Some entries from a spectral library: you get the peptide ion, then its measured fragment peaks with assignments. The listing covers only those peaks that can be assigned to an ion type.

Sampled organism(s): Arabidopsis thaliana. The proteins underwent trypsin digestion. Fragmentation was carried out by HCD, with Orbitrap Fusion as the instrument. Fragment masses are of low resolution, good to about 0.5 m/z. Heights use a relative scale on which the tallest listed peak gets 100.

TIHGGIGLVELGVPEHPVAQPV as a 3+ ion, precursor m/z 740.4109
215.2/100% = y2 or b2
973.8/31% = y9
749.6/30% = b8
1147.9/22% = b12
977.7/22% = b10
848.7/18% = b9
1247.0/16% = b13
974.8/15% = y9 iso1
750.6/15% = b8 iso1
1148.8/15% = b12 iso1
1129.8/12% = y11
849.5/11% = b9 iso1
903.7/10% = b18²⁺
396.3/10% = y4-H2O
352.3/9% = b3
425.2/9% = b9²⁺
579.4/9% = b6
489.4/9% = b10²⁺
747.6/8% = y7
466.2/8% = b5
636.4/8% = b7
731.6/8% = b8-H2O
805.6/7% = b16²⁺
610.5/6% = y6
1130.7/6% = y11 iso1
1248.0/5% = b13 iso1
409.3/5% = b4
1090.8/4% = b11
580.5/4% = b6 iso1
637.4/4% = b7 iso1
732.5/4% = b8-H2O iso1
353.2/3% = b3 iso1
Assignment confidence: very strong

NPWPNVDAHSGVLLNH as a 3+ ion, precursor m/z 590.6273
687.0/100% = y13²⁺
678.2/40% = y13-H2O²⁺
739.6/34% = y7
270.1/31% = y2
398.4/30% = b3
381.2/20% = b3-NH3
531.9/13% = y10²⁺
1062.8/11% = y10
426.3/11% = y12³⁺
383.4/11% = y3
780.1/11% = y14²⁺
638.3/10% = b12²⁺ or y12²⁺
474.2/10% = y9²⁺
947.6/9% = y9
694.5/9% = b13²⁺
680.5/9% = a6
1063.8/7% = y10 iso1
588.6/6% = b11²⁺
652.5/6% = y6
382.3/5% = b3-NH3 iso1
Assignment confidence: very strong

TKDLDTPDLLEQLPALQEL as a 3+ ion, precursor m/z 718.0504
742.0/100% = b13²⁺
670.4/83% = y6
674.3/66% = b6
886.6/61% = b8
999.7/48% = b9
547.9/37% = b10-H2O²⁺
887.4/35% = b8 iso1
783.6/29% = y7
573.4/28% = y5 or b5
675.4/26% = b6 iso1
882.7/26% = b16²⁺
345.2/24% = b3
657.5/23% = b6-NH3
771.3/23% = b7
230.2/22% = b2
685.5/22% = b12²⁺
1000.6/21% = b9 iso1
371.3/21% = y3-H2O
Assignment confidence: very strong

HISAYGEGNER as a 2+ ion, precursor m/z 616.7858
982.7/100% = y9
223.2/56% = a2
983.7/49% = y9 iso1
251.2/32% = b2
1095.8/22% = y10
1096.7/11% = y10 iso1
895.6/9% = y8
824.5/9% = y7
661.4/8% = y6
608.1/6% = prec-H2O²⁺
475.3/6% = y4
825.4/5% = y7 iso1
896.6/3% = y8 iso1
965.6/3% = y9-NH3
964.6/3% = y9-H2O
338.2/2% = b3
662.4/2% = y6 iso1
572.3/2% = b5
476.3/1% = y4 iso1
Assignment confidence: very strong